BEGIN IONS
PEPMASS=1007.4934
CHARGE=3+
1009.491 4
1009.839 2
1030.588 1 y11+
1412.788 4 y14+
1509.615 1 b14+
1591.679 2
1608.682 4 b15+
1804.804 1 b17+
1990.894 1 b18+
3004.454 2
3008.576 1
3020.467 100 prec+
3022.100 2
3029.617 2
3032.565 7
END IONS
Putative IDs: {"SC[Carbamidomethyl]HGWVLGEHGDSSVPVWSGVNVAGVSLK": 0.60, "other": 0.40}
Precursor neutral mass: 3019.458 Da

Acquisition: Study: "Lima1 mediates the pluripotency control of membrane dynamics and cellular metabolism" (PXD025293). Sample: Mus musculus. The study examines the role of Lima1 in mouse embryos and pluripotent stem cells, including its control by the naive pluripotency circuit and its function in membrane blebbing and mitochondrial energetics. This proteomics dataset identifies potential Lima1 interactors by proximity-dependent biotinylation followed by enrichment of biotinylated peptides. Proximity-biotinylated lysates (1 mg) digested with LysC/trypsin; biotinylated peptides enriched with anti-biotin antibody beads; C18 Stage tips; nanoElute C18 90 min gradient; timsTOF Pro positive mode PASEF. Sample conditions: treatment: proximity-dependent biotinylation of Lima1 interactors; extract: anti-biotin antibody enrichment of biotinylated peptides. The protein sample was treated with trypsin for digestion. Instrument for these spectra: timsTOF Pro. Multiply charged fragments may be listed at their singly charged m/z, since the data were charge-deconvoluted.